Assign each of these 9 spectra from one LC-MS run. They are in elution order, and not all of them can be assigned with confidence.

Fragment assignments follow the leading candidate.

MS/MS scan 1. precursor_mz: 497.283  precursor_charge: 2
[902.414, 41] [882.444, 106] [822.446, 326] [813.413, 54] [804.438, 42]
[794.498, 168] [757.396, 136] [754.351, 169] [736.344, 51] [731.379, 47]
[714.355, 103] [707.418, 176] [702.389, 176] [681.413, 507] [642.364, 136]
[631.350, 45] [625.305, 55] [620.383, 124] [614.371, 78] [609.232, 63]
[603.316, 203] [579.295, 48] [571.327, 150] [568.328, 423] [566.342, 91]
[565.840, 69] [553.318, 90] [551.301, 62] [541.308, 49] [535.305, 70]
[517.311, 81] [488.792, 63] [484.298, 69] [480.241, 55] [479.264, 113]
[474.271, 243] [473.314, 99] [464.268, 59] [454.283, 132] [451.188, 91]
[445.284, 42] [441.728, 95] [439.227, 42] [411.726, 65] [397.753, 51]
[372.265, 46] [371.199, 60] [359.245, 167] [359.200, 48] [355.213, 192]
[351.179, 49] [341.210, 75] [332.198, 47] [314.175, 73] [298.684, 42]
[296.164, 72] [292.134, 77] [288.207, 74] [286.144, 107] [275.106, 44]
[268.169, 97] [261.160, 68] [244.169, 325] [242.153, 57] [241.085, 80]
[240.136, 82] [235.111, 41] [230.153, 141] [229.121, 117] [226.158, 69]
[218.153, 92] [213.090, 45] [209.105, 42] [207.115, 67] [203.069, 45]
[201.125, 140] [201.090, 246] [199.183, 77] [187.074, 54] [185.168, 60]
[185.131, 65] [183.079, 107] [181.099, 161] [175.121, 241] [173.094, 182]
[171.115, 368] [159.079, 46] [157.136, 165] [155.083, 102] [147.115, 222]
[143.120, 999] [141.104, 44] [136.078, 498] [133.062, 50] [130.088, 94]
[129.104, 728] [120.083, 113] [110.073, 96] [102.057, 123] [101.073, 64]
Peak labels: 147.12: y1 +K, 244.17: y2 +P, 372.27: y3 +K, 473.31: y4 +T, 620.38: y5 +F, 707.42: y6 +S, 822.45: y7 +D, 411.73: y7^2, 171.12: b2 +GL, 286.14: b3 +D, 129.10: y1-18, 130.09: y1-17, 226.16: y2-18, 804.44: y7-18, 731.38: b7-18, 143.12: a2, 451.19: internal DSFT, 120.08: imm(F)
Peptide call: GLDSFTKPK at M+1 [0.99]
Modifications: none
Backbone bonds with an ion: 7 of 8
Species: Leuconostoc gasicomitatum
Order taken from the database: G1-L2

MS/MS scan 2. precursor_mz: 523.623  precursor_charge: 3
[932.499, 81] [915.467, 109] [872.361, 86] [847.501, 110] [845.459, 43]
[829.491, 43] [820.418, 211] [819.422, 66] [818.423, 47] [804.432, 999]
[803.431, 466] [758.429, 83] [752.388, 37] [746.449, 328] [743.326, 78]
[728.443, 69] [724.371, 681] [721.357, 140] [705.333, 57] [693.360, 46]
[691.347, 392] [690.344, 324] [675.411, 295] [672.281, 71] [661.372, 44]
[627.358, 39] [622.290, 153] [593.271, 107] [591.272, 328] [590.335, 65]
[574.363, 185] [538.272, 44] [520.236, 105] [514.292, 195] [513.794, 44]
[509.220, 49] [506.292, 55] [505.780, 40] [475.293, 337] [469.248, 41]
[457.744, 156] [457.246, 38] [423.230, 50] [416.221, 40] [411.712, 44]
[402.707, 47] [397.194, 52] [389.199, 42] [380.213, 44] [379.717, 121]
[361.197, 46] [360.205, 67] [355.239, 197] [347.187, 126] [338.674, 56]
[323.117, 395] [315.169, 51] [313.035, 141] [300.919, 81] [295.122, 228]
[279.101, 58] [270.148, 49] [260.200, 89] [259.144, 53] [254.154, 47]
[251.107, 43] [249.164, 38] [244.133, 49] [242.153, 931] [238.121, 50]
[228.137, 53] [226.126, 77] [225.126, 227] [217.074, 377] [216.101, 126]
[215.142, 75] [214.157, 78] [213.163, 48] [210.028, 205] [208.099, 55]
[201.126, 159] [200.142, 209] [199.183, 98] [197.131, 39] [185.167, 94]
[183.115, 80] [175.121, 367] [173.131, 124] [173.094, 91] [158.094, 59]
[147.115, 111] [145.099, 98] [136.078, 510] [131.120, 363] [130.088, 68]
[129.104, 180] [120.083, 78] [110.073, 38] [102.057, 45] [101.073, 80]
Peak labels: 147.12: y1 +K, 260.20: y2 +I, 475.29: y4 +SQ, 574.36: y5 +V, 675.41: y6 +T, 746.45: y7 +A, 847.50: y8 +T, 279.10: b2 +YD, 622.29: b5 +KTN, 721.36: b6 +V, 411.71: b7^2 +T, 129.10: y1-18, 130.09: y1-17, 728.44: y7-18, 829.49: y8-18, 402.71: b7-18^2, 251.11: a2, 693.36: a6, 101.07: imm(Q), 136.08: imm(Y)
Peptide call: YDKTNVTATVSQIK at M+1 [0.99]
Modifications: none
Backbone bonds with an ion: 9 of 13
Order taken from the database: Y1-D2, K3-N5, S11-Q12

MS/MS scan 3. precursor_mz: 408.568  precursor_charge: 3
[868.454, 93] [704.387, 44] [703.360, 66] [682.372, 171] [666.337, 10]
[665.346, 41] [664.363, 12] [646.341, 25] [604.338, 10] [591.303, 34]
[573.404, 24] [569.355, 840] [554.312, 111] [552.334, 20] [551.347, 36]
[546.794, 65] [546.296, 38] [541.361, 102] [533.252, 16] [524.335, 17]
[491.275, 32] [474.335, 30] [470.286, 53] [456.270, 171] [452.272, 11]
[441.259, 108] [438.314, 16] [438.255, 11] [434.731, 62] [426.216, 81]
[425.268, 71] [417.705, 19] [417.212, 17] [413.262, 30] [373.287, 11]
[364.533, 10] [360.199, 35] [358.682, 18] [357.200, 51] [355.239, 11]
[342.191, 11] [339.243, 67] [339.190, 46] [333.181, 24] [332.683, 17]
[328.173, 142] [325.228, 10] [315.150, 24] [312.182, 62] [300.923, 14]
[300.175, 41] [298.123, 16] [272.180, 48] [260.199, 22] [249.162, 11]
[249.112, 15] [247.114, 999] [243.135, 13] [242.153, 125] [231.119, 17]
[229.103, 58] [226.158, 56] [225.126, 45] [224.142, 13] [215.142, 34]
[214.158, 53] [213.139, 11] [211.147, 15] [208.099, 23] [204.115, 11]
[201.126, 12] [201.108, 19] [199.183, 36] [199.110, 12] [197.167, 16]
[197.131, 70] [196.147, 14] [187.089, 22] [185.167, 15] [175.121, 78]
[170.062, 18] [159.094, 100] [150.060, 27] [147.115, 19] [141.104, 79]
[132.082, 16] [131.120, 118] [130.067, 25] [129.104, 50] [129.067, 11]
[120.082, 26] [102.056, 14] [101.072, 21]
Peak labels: 175.12: y1 +R, 312.18: y2 +H, 425.27: y3 +L, 213.14: y3^2, 554.31: y4 +E, 682.37: y5 +Q, 868.45: y6 +W, 434.73: y6^2, 491.28: y7^2 +I, 242.15: b2 +LQ, 355.24: b3 +I, 664.36: y5-18, 665.35: y5-17, 332.68: y5-18^2, 426.22: y6-17^2, 546.30: y8-18^2, 546.79: y8-17^2, 224.14: b2-18, 225.13: b2-17, 214.16: a2, 101.07: imm(Q), 102.06: imm(E), 159.09: imm(W)
Peptide call: LQIWQELHR at M+1 [0.99]
Modifications: none
Backbone bonds with an ion: 7 of 8
Order taken from the database: L1-Q2

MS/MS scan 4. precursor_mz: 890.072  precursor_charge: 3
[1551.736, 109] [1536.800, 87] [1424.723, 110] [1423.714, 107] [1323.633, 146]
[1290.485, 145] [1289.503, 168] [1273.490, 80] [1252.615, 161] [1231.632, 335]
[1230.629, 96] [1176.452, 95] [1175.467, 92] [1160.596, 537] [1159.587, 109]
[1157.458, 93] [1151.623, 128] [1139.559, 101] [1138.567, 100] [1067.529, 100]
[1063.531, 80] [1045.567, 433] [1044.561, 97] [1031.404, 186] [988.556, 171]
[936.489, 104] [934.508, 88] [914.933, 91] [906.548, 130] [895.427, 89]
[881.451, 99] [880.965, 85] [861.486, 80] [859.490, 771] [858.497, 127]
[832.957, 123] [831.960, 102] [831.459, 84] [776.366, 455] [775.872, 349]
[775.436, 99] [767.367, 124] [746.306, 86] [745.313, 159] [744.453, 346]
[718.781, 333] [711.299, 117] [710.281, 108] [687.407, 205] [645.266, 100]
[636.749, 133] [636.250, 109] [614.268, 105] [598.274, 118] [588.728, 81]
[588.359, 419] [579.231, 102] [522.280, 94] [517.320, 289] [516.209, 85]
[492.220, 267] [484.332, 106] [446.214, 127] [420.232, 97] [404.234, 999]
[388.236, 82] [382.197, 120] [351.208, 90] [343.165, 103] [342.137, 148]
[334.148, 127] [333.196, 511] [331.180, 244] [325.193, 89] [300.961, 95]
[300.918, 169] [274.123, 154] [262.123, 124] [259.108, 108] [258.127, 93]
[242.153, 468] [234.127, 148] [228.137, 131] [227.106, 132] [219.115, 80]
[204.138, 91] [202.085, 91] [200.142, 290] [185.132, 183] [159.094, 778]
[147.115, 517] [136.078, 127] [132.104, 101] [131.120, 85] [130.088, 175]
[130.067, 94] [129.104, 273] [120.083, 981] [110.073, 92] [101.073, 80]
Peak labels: 147.12: y1 +K, 333.20: y2 +W, 404.23: y3 +A, 517.32: y4 +I, 588.36: y5 +A, 744.45: y7 +GV, 859.49: y8 +N(+0.98), 1045.57: y9 +W, 1160.60: y10 +D, 1231.63: y11 +A, 382.20: b3 +MIH, 598.27: b5 +DT, 745.31: b6 +M(+15.99), 1031.40: b9 +NGD, 516.21: b9^2, 1175.47: b11 +GS, 1289.50: b12 +N, 645.27: b12^2, 129.10: y1-18, 130.09: y1-17, 1157.46: b11-18, 579.23: b11-18^2, 636.25: b12-18^2, 636.75: b12-17^2, 710.28: b13-17^2, 185.13: internal AI, 202.09: internal SN, 219.12: internal FA, 228.14: internal GVA, 234.13: internal NF-28, 258.13: internal AW, 259.11: internal GSN, 262.12: internal NF, 343.17: internal N(+0.98)GVA, 110.07: imm(H), 120.08: imm(F), 159.09: imm(W)
Peptide call: MIHDTM(+15.99)NGDGSNFADWN(+0.98)GVAIAWK at M+1 [0.90]
Modifications: oxidation on M6 and deamidation on N17
Backbone bonds with an ion: 16 of 23
Order taken from the database: M1-H3, D4-T5, N7-D9, G10-S11, G18-V19

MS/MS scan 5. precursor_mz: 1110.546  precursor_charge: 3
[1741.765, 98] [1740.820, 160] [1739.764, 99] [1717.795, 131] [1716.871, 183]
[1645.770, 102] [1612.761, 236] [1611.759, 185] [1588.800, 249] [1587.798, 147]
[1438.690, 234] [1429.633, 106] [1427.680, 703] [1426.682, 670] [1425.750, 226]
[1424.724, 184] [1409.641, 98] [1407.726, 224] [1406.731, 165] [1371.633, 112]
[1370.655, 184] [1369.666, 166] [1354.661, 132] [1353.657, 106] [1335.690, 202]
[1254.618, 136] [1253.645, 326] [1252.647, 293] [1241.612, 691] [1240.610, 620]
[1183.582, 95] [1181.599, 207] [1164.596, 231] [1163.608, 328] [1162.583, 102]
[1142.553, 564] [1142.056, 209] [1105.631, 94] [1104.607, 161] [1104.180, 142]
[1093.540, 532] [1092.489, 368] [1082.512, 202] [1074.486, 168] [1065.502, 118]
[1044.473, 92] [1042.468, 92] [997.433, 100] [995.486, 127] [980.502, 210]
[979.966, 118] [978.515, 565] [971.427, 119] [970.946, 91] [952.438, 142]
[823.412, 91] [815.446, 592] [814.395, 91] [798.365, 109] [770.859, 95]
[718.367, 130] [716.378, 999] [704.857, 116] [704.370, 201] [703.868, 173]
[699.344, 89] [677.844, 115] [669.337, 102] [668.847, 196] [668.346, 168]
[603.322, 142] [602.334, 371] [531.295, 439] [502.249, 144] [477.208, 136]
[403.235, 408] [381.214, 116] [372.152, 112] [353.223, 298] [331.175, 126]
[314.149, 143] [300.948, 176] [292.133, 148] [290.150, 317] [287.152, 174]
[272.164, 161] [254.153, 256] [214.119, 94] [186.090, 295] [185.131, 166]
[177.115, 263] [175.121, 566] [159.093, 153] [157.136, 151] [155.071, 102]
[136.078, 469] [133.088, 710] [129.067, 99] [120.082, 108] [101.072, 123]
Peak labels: 175.12: y1 +R, 290.15: y2 +D, 403.24: y3 +L, 531.30: y4 +Q, 602.33: y5 +A, 716.38: y6 +N, 815.45: y7 +V, 978.52: y8 +Y, 1093.54: y9 +D, 1240.61: y10 +F, 1369.67: y11 +E, 1426.68: y12 +G, 1611.76: y14 +GQ, 185.13: b2 +AL, 272.16: b3 +S, 1181.60: b11, 1252.65: b12 +A, 1424.72: b14 +TA, 1587.80: b15 +Y, 699.34: y6-17, 1409.64: y12-17, 254.15: b3-18, 353.22: b4-18, 1163.61: b11-18, 1335.69: b13-18, 668.35: b13-18^2, 1406.73: b14-18, 703.87: b14-18^2, 157.14: a2, 129.07: internal GA, 186.09: internal GQ, 214.12: internal VN, 292.13: internal AYG, 314.15: internal NAQ, 101.07: imm(Q), 120.08: imm(F), 136.08: imm(Y), 159.09: imm(W), 668.85: b13-18^2 isotope, 704.37: b14-18^2 isotope, 1241.61: y10 isotope, 1253.65: b12 isotope, 1407.73: b14-18 isotope, 1427.68: y12 isotope, 1588.80: b15 isotope, 1612.76: y14 isotope
Peptide call: ALSVWATEHSVATAYGAGQGEFDYVNAQLDR at M+3 [0.90]; alternatively ALSVWATEHSVATAYGAGQ(+0.98)GEFDYVNAQLDR at M+2 [0.05]
Deamidation and a 13C precursor both add about 1 Da.
Modifications: none
Backbone bonds with an ion: 19 of 30
Order taken from the database: A1-L2, V4-V11, T13-A14, G16-A17, G18-Q19

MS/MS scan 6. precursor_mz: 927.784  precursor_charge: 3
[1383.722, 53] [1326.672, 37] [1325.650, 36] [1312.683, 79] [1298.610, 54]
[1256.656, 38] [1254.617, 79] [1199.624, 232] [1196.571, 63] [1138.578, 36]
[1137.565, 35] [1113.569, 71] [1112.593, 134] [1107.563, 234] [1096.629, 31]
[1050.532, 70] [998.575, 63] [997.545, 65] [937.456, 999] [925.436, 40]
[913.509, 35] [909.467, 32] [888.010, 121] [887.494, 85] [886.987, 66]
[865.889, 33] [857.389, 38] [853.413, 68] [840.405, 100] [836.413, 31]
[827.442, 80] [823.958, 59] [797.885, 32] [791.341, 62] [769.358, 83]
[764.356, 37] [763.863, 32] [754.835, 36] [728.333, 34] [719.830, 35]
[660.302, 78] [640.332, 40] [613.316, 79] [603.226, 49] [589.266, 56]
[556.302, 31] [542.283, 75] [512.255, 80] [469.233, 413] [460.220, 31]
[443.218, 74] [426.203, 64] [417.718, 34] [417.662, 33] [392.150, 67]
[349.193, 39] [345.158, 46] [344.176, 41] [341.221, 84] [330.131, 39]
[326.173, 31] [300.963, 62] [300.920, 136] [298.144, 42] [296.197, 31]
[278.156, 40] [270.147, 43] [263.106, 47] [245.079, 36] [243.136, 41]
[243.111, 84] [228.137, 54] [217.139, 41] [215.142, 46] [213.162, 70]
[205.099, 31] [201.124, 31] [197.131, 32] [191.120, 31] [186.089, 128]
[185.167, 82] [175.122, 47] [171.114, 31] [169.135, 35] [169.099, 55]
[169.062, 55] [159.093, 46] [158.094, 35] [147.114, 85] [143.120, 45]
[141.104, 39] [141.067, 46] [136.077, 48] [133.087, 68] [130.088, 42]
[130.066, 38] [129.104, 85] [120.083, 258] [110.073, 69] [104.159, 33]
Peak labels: 147.11: y1 +K, 278.16: y2 +M, 349.19: y3 +A, 512.26: y4 +Y, 769.36: y6 +EQ, 840.41: y7 +A, 937.46: y8 +P, 469.23: y8^2, 1050.53: y9 +L, 1107.56: y10 +G, 1254.62: y11 +F, 1325.65: y12 +A, 186.09: b2 +AN, 243.11: b3 +G, 728.33: b13^2, 763.86: b14^2 +A, 865.89: b16^2 +FG, 129.10: y1-18, 130.09: y1-17, 460.22: y8-18^2, 169.06: b2-17, 836.41: b8-17, 719.83: b13-17^2, 754.84: b14-18^2, 857.39: b16-17^2, 158.09: a2, 141.10: internal PA-28, 143.12: internal GL-28, 169.10: internal PA, 171.11: internal GL, 185.17: internal VL-28, 205.10: internal GF, 213.16: internal VL, 298.14: internal PAE, 426.20: internal PAEQ, 589.27: internal PAEQY, 603.23: internal PM(+15.99)GWD, 660.30: internal PAEQYA, 110.07: imm(H), 120.08: imm(F), 136.08: imm(Y), 159.09: imm(W)
Peptide call: ANGFNVLHPM(+15.99)GWDAFGLPAEQYAMK at M+1 [0.65]; alternatively ANGFNVLHPMGW(+15.99)DAFGLPAEQYAMK at M+1 [0.20]; alternatively ANGFN(+0.98)VLHPM(+15.99)GWDAFGLPAEQYAMK [0.15]

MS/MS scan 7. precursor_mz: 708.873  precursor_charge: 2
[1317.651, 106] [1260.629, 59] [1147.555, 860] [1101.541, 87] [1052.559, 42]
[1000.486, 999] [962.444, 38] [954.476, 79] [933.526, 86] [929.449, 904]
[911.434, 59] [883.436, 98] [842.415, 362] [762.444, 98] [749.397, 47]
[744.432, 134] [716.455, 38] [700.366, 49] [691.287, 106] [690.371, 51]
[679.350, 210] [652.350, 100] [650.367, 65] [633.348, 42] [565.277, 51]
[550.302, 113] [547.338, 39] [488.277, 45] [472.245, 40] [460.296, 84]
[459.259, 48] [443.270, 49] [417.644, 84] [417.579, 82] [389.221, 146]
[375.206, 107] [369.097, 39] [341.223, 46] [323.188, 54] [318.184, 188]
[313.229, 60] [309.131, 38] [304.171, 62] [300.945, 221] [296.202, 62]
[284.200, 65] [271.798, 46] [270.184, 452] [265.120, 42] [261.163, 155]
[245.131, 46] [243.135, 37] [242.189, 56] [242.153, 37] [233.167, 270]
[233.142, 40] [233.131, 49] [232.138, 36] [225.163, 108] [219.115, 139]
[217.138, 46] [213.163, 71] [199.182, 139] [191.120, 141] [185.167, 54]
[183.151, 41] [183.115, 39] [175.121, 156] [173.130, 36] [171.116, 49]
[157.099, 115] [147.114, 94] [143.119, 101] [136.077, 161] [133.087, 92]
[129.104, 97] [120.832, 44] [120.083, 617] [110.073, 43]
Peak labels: 175.12: y1 +R, 550.30: y4 +S(+27.99)FL, 679.35: y5 +E, 842.42: y6 +Y, 929.45: y7 +S, 1000.49: y8 +A, 1147.56: y9 +F, 1260.63: y10 +I, 1317.65: y11 +G, 157.10: b2 +VG, 270.18: b3 +I, 911.43: y7-18, 565.28: y9-18^2, 129.10: a2, 242.19: a3, 143.12: internal GI-28, 171.12: internal GI, 191.12: internal FA-28, 219.12: internal FA, 233.17: internal IF-28, 261.16: internal IF, 318.18: internal GIF, 389.22: internal GIFA, 120.08: imm(F), 136.08: imm(Y)
Peptide call: VGIFASYES(+27.99)FLR [0.85]
Modifications: formylation on S9
Backbone bonds with an ion: 9 of 11
Order taken from the database: S9-L11

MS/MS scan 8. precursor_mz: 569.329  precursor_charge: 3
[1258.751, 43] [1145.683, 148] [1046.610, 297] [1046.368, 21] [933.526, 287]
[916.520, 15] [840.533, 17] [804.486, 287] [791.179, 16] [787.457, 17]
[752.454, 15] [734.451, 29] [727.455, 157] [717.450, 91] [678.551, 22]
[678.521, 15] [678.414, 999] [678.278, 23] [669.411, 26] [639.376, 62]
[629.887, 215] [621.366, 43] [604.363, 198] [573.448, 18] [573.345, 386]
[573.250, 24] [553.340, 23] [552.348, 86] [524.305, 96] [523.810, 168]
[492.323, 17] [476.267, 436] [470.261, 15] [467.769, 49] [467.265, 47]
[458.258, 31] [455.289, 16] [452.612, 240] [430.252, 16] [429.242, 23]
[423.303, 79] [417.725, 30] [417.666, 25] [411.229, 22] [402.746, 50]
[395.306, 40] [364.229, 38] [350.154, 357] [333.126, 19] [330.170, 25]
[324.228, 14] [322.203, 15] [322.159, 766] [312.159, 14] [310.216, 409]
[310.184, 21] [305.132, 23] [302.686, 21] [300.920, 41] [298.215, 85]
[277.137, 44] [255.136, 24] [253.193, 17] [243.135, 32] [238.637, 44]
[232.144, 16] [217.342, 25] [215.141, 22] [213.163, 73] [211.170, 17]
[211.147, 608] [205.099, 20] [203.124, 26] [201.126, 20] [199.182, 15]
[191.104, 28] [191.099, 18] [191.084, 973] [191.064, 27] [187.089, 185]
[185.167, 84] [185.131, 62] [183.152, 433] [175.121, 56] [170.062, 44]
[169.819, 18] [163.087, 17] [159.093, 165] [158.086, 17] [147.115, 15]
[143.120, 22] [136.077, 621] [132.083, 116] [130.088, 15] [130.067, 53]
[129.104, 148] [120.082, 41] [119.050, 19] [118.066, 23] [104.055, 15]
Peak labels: 175.12: y1 +R, 232.14: y2 +G, 476.27: y4 +PF, 238.64: y4^2, 604.36: y5 +K, 302.69: y5^2, 717.45: y6 +I, 804.49: y7 +S, 402.75: y7^2, 933.53: y8 +E, 467.27: y8^2, 1046.61: y9 +L, 523.81: y9^2, 1145.68: y10 +V, 573.35: y10^2, 629.89: y11^2 +L, 678.41: y12^2 +P, 452.61: y12^3, 350.15: b2 +YW, 787.46: y7-17, 458.26: y8-18^2, 669.41: y12-18^2, 322.16: a2, 183.15: internal PL-28, 185.17: internal LV-28, 201.13: internal SI, 205.10: internal FG, 211.15: internal PL, 213.16: internal LV, 215.14: internal LE-28, 243.14: internal LE, 310.22: internal PLV, 312.16: internal LES-18, 330.17: internal LES, 423.30: internal PLVL, 429.24: internal VLES, 430.25: internal KPFG, 455.29: internal LVLE, 552.35: internal PLVLE, 639.38: internal PLVLES, 120.08: imm(F), 136.08: imm(Y), 159.09: imm(W), 467.77: y8^2 isotope
Peptide call: YWPLVLESIKPFGR at M+1 [0.98]
Modifications: none
Backbone bonds with an ion: 11 of 13
Order taken from the database: Y1-W2, P11-F12

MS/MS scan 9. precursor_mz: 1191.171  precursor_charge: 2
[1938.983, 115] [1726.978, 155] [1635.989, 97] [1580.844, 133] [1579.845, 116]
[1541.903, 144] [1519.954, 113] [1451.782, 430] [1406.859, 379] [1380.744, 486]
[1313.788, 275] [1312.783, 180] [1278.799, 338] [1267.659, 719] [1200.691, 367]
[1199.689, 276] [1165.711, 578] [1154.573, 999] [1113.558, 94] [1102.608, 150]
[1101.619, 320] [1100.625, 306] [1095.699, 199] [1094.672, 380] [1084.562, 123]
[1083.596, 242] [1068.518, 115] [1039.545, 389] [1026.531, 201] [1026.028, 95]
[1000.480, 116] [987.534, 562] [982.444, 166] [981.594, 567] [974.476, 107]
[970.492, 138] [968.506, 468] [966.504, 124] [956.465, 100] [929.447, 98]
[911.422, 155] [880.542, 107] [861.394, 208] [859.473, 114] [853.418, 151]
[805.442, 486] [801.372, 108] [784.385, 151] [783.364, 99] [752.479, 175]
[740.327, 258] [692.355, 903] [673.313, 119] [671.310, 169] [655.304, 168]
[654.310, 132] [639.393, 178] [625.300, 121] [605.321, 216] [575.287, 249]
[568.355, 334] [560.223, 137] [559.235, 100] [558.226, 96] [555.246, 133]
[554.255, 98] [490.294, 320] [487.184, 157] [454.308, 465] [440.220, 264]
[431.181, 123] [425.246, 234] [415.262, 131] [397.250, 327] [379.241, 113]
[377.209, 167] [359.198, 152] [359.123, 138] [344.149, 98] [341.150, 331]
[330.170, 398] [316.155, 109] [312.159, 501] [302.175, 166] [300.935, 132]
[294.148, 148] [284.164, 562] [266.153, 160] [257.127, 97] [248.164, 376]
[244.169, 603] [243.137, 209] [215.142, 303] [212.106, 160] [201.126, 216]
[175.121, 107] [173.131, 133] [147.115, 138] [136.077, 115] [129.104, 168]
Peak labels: 147.12: y1 +K, 244.17: y2 +P, 454.31: y4 +PL, 568.36: y5 +N, 639.39: y6 +A, 752.48: y7 +L, 880.54: y8 +Q, 981.59: y9 +T, 1094.67: y10 +I, 1165.71: y11 +A, 1278.80: y12 +L, 1406.86: y13 +Q, 1519.95: y14 +I, 201.13: b2 +VT, 302.18: b3 +T, 415.26: b4 +I, 861.39: b8, 974.48: b9 +I, 129.10: y1-18, 284.16: b3-18, 397.25: b4-18, 956.47: b9-18, 173.13: a2, 316.16: internal ISD
Peptide call: VTTISDEDIQLAITQLANPLPK at M+1 [0.99]
Modifications: none
Backbone bonds with an ion: 16 of 21
Order taken from the database: V1-T2, S5-D8, P19-L20

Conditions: Experimental condition: material: bacterial cells; medium: meat simulation medium; time: exponential growth phase. Proteolysis: trypsin. Tandem mass spectra were obtained on Q Exactive HF-X by means of HCD fragmentation.